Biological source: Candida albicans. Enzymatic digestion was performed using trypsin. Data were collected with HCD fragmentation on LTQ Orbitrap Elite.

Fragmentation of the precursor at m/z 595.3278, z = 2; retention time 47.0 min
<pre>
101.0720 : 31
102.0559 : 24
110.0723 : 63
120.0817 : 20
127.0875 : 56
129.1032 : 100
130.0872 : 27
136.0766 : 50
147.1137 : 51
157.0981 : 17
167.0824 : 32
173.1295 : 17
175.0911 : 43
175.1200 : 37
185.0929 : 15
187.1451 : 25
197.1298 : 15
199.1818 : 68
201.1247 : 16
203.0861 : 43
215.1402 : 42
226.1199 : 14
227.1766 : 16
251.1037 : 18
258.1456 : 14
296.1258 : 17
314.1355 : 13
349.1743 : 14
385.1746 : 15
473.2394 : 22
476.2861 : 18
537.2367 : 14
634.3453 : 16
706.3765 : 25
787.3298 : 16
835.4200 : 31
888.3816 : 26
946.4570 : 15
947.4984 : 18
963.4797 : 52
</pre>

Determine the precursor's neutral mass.
1188.641 Da, from (m/z − 1.00728) × 2.

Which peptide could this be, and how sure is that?
IIQETESLTR, probability 0.99

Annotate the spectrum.
175.1200 y1, 476.2861 y4, 706.3765 y6, 835.4200 y7, 963.4797 y8, 227.1766 b2, 946.4570 y8-NH3, 473.2394 y8-H2O++, 199.1818 a2, 101.0720 immonium Q, 102.0559 immonium E
Likely co-fragmented peptide: AMVTSYGMSDK [z=2] - 147.1137 y1, 203.0861 b2, 349.1743 y3, 537.2367 y5, 787.3298 y7, 888.3816 y8